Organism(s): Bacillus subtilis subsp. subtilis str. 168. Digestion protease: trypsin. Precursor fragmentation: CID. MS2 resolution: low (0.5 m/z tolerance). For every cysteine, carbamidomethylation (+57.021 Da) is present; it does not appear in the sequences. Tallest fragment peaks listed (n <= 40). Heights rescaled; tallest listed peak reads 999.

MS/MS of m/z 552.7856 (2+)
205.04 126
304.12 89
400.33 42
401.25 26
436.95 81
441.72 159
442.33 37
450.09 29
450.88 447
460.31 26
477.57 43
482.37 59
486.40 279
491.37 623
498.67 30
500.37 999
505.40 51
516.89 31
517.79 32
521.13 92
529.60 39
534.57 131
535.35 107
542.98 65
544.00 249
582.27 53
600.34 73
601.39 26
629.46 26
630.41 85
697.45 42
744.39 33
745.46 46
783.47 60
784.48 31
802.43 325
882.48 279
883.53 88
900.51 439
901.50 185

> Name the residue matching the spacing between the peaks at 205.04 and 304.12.
The spacing of 99.08 matches valine (V), whose residue mass is 99.07.

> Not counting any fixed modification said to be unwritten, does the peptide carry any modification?
No modifications to list.

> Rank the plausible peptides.
EGGRTVGSGVVS
Assignment confidence: 99%
Not ruled out: n/a

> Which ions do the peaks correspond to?
205.04 is y2 | 304.12 is y3 | 505.40 is y6 | 400.33 is b4 | 600.34 is b6 | 744.39 is b8 | 900.51 is b10 | 500.37 is b11²⁺ | 582.27 is b6-H2O | 783.47 is b9-H2O | 882.48 is b10-H2O | 629.46 is a7 | 450.88 is b10²⁺ or y10-H2O²⁺ | 544.00 is parent-H2O²⁺ | 601.39 is b6+i | 901.50 is b10+i

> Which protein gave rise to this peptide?
Elongation factor Tu (tuf, P33166), residues 381 to 392.

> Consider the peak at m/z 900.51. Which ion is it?
m/z: 900.51 | Ion: b10 | Description: the first 10 residues (EGGRTVGSGV), charge 1+